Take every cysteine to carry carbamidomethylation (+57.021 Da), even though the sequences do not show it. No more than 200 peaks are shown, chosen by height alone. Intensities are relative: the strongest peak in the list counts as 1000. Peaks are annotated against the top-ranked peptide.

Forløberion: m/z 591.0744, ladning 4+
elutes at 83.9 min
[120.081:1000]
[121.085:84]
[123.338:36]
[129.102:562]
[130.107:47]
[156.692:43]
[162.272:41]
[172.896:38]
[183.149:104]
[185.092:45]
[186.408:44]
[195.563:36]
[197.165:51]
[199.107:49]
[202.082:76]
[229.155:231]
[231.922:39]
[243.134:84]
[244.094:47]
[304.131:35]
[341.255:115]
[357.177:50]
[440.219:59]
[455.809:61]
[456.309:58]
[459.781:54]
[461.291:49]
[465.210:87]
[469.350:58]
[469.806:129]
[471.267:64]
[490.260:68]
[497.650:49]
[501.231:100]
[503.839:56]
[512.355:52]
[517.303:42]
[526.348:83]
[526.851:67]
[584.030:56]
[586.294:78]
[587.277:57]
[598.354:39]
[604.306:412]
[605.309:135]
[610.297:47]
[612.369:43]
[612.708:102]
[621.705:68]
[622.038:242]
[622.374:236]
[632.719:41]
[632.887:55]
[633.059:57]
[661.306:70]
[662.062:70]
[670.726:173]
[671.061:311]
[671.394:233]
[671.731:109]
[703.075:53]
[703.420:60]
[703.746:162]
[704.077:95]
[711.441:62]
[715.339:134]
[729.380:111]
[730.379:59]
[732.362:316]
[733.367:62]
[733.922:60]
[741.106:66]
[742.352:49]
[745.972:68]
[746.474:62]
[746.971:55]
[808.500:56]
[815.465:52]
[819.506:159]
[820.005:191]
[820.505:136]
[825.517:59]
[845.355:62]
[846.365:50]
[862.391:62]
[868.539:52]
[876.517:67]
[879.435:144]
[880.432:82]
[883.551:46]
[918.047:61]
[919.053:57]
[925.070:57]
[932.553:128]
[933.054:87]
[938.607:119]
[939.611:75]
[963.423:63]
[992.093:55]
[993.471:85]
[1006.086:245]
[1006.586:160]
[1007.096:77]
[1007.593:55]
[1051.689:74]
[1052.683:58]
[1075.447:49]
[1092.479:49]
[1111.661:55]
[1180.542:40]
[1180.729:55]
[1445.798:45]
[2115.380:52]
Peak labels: 490.260 = y4, 604.306 = y5, 732.362 = y6, 879.435 = y7, 440.219 = y7++, 993.471 = y8, 341.255 = b3, 469.350 = b4, 825.517 = b7, 938.607 = b8, 469.806 = b8++, 1051.689 = b9, 526.348 = b9++, 1180.729 = b10, 815.465 = b14++, 586.294 = y5-H2O, 587.277 = y5-NH3, 715.339 = y6-NH3, 808.500 = b7-NH3, 461.291 = b8-NH3++, 632.887 = b11-NH3++, 357.177 = LNE internal, 120.081 = immonium F, 121.085 = immonium F iso1, 526.851 = b9++ iso1, 605.309 = y5 iso1, 733.367 = y6 iso1, 880.432 = y7 iso1, 939.611 = b8 iso1
Proposed sequence: KIVKLNELLETSNFQNRDLS [very strong]
Modified residues: none; Elemental formula: C103H173N29O34; Bonds covered: 11 of 19; Protein match: Proteasome activator complex subunit 3 isoform X1 (LOC113498463, A0A7E5W0X8); Taxon: Trichoplusia ni; Measured neutral mass: 2360.268 Da; Termini: one end was not made by the enzyme; Order not fixed by the main ion series: K1-V3, L5-E7, T11-S12, R17-S20

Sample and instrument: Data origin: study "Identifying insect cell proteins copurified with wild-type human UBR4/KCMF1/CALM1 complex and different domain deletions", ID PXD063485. The sample was taken from Trichoplusia ni. Recorded for this sample: strain: High Five cells; material: purified recombinant human UBR4/KCMF1/CALM1 complex with copurified insect proteins; extract: HisTrap affinity and size-exclusion purification. Enzymatic digestion was performed using Asp-N. Spectra were recorded on Orbitrap Exploris 480 using HCD fragmentation.